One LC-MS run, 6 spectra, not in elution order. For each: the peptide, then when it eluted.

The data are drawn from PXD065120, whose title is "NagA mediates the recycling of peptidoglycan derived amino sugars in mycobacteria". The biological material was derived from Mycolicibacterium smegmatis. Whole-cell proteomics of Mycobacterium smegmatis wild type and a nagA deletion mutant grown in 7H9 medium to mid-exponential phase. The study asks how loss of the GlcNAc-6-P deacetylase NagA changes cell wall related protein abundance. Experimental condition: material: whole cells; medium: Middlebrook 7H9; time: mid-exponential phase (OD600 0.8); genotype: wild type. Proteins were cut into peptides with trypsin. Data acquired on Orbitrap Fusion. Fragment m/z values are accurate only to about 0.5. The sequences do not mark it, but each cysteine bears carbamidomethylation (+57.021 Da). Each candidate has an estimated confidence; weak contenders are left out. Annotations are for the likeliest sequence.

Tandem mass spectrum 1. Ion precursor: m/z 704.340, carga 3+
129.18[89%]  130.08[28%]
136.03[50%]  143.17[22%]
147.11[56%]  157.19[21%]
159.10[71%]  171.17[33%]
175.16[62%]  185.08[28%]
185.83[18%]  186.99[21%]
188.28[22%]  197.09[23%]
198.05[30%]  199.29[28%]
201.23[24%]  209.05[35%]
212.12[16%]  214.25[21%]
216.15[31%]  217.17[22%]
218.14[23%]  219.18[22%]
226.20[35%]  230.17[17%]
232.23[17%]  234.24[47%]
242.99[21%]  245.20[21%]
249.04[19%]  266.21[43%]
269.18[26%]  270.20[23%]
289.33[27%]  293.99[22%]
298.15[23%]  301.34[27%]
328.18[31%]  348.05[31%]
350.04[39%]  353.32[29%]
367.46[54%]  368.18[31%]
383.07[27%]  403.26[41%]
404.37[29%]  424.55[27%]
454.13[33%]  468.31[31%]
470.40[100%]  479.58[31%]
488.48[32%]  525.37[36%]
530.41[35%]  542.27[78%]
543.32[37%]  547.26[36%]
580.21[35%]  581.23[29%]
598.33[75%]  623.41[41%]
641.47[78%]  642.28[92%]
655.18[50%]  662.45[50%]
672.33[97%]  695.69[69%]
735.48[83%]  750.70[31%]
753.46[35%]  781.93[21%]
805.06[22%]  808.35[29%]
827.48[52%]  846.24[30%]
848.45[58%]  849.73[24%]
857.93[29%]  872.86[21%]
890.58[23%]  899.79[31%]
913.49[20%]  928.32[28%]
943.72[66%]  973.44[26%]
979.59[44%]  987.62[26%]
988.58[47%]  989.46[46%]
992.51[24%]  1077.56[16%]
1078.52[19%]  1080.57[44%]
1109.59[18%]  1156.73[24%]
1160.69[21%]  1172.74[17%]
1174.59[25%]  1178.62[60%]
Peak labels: 129.18 is b2 or y1-H2O, 641.47 is y6, 542.27 is y5, 159.10 is imm W, 943.72 is y17++, 1178.62 is y10, 147.11 is y1, 827.48 is y7, 136.03 is imm Y, 234.24 is y2, 543.32 is y5 isotope, 226.20 is b3, 857.93 is y15++, 353.32 is y3-H2O, 805.06 is b16-H2O++, 1077.56 is y9
Candidates, best first: {"GAPGNTINHATSYWVGNHSK": "99%"}
Elution time: 35.4 minutes

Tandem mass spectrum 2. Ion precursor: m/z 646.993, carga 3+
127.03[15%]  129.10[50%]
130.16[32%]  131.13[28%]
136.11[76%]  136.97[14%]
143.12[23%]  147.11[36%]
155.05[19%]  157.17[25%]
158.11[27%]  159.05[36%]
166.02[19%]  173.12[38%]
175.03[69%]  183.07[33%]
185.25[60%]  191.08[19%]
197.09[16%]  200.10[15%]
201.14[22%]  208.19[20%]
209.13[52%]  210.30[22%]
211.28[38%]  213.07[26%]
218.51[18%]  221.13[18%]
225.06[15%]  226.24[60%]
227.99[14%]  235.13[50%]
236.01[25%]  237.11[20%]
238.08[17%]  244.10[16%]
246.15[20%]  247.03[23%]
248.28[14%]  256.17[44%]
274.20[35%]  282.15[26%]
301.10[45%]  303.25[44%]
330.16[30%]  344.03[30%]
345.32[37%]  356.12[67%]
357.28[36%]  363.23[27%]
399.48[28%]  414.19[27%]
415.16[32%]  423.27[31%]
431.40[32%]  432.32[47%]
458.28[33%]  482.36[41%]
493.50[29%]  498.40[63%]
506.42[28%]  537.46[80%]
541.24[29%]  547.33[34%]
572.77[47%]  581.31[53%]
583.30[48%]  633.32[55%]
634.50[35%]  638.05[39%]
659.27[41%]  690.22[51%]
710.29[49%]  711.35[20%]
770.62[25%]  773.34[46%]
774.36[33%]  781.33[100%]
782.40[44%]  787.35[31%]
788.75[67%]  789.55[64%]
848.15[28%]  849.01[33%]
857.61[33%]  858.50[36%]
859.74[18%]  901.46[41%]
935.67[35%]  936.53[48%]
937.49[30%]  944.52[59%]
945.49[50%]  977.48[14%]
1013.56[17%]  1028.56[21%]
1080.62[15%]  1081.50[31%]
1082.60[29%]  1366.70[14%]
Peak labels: 781.33 is y6, 136.11 is imm Y, 175.03 is y1, 788.75 is y13++, 498.40 is b9++, 226.24 is b2, 944.52 is y7, 581.31 is y4, 710.29 is y5, 782.40 is y6 isotope, 482.36 is y3, 858.50 is b8, 857.61 is y14++, 1081.50 is y8, 541.24 is y8++, 158.11 is y1-NH3, 363.23 is b3, 157.17 is y1-H2O, 711.35 is y5 isotope, 208.19 is b2-H2O, 977.48 is b9-H2O, 1366.70 is y11
Candidates, best first: {"KPHPLAVDHYAEVFCR": "99%"}
Elution time: 39.8 minutes

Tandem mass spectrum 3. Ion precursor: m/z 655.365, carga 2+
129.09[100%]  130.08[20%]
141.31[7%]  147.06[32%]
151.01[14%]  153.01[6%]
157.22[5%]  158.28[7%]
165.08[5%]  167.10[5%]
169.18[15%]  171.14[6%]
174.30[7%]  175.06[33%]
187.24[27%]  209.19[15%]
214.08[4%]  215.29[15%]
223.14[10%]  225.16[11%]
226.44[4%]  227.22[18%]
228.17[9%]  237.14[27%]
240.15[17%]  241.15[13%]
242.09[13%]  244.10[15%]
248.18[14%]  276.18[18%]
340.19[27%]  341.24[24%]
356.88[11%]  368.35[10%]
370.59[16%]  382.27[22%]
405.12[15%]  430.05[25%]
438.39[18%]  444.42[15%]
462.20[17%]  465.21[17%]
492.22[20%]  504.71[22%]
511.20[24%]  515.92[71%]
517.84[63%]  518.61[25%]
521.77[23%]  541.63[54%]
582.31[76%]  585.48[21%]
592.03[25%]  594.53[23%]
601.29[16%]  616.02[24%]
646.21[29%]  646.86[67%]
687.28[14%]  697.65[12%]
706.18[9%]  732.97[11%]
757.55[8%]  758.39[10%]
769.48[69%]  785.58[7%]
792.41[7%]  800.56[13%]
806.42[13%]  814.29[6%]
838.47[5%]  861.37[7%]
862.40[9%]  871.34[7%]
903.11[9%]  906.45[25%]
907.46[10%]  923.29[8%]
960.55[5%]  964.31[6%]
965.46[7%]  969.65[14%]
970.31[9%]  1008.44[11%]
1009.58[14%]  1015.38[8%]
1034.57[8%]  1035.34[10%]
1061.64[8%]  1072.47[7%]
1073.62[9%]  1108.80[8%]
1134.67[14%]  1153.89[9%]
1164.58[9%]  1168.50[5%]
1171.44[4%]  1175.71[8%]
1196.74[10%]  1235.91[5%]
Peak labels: 129.09 is y1-H2O, 582.31 is b10++, 769.48 is b7, 517.84 is b9++, 147.06 is y1, 906.45 is b8, 341.24 is b3, 276.18 is y2, 969.65 is y8, 1196.74 is y10, 907.46 is b8 isotope, 1034.57 is b9
Candidates, best first: {"LRAELADHKEK": "95%"}
Elution time: 19.9 minutes

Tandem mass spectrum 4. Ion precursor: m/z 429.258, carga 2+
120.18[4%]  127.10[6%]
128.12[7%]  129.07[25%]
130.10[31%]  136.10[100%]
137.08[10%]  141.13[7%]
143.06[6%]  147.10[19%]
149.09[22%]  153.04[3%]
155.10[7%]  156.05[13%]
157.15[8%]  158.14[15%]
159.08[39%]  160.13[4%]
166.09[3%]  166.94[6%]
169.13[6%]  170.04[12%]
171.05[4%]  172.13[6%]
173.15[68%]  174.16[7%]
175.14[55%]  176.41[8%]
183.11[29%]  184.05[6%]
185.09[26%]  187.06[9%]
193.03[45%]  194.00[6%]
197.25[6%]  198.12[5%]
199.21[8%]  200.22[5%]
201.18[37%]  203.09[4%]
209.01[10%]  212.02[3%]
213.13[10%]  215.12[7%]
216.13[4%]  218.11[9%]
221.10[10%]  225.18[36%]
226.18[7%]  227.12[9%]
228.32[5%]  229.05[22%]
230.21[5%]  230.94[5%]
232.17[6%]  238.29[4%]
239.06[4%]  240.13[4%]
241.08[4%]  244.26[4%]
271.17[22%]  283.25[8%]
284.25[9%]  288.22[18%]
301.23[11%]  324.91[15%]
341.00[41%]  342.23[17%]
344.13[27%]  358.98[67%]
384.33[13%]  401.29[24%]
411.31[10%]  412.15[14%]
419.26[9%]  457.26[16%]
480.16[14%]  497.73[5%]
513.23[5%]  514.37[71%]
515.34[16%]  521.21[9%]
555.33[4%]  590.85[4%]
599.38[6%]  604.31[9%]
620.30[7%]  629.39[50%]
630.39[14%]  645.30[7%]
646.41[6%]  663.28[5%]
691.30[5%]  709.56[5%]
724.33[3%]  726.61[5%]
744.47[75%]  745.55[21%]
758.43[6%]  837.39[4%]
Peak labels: 744.47 is y6, 514.37 is y4, 175.14 is y1, 629.39 is y5, 201.18 is a2, 344.13 is b3, 401.29 is y3, 229.05 is b2, 271.17 is y2-NH3, 745.55 is y6 isotope, 288.22 is y2, 457.26 is b4, 515.34 is y4 isotope, 158.14 is y1-NH3, 630.39 is y5 isotope
Candidates, best first: {"IDDILLR": "99%"}
Elution time: 55.6 minutes

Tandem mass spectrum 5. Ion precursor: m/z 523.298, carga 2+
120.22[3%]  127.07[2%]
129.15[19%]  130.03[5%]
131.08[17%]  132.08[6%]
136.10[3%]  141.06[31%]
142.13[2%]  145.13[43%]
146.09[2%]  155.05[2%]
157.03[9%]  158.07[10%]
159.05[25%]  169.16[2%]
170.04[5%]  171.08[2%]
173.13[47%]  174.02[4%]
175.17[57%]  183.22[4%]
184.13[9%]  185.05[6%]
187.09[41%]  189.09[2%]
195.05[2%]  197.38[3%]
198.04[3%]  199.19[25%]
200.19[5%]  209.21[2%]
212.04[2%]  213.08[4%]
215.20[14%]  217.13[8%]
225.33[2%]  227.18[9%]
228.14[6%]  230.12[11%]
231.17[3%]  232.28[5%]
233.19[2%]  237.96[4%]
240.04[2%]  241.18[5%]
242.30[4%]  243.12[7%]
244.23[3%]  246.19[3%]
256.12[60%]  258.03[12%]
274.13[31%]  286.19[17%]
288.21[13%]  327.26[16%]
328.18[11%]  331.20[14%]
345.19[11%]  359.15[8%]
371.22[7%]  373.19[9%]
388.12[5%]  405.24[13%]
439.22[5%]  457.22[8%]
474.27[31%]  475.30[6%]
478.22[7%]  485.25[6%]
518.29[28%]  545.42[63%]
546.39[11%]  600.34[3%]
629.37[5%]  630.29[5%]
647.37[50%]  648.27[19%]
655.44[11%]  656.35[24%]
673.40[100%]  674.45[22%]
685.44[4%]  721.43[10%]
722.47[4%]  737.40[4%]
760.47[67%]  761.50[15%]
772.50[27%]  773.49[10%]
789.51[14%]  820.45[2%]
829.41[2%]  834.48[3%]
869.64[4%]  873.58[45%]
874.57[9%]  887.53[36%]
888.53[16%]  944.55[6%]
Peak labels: 760.47 is y6, 175.17 is y1, 647.37 is y5, 173.13 is b2, 873.58 is y7, 145.13 is a2, 518.29 is y4, 648.27 is y5 isotope, 286.19 is b3, 761.50 is y6 isotope, 405.24 is y3, 874.57 is y7 isotope, 944.55 is y8, 629.37 is y5-H2O, 155.05 is b2-H2O
Candidates, best first: {"TALLELTER": "99%"}
Elution time: 55.3 minutes

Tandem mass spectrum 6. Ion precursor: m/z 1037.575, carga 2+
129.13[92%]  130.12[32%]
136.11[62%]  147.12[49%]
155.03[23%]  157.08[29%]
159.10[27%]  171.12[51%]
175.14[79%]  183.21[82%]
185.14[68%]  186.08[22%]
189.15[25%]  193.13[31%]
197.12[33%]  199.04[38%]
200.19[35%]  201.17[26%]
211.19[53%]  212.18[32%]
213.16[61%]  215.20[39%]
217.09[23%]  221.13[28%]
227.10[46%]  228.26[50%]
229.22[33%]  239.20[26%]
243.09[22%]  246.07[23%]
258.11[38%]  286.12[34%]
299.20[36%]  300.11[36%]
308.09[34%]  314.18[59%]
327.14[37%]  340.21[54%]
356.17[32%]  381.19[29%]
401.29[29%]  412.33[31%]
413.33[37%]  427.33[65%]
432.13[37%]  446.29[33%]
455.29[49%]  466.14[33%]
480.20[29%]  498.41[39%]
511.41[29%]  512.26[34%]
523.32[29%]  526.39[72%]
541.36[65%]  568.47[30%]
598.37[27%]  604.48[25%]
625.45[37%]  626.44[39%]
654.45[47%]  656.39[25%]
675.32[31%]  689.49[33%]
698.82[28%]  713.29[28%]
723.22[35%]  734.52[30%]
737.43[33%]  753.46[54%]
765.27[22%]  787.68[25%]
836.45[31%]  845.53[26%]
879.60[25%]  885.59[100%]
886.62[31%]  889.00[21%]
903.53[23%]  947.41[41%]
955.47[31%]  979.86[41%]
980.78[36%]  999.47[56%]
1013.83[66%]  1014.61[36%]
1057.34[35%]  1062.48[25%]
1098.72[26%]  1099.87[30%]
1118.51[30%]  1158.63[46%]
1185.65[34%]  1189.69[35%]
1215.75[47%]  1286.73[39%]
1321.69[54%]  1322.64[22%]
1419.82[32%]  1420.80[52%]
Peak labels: 885.59 is y9, 129.13 is y1-H2O, 541.36 is b5, 136.11 is imm Y, 753.46 is b7, 1321.69 is y13, 211.19 is b2-NH3, 1420.80 is y14, 228.26 is b2, 147.12 is y1, 654.45 is b6, 1158.63 is y12, 1286.73 is b12, 299.20 is b3, 1189.69 is b11, 446.29 is y4, 886.62 is y9 isotope, 675.32 is y7, 412.33 is b4, 523.32 is b5-H2O, 879.60 is y17-H2O++, 1322.64 is y13 isotope
Candidates, best first: {"KVALELVYTGDPISAADALK": "99%"}
Elution time: 85.3 minutes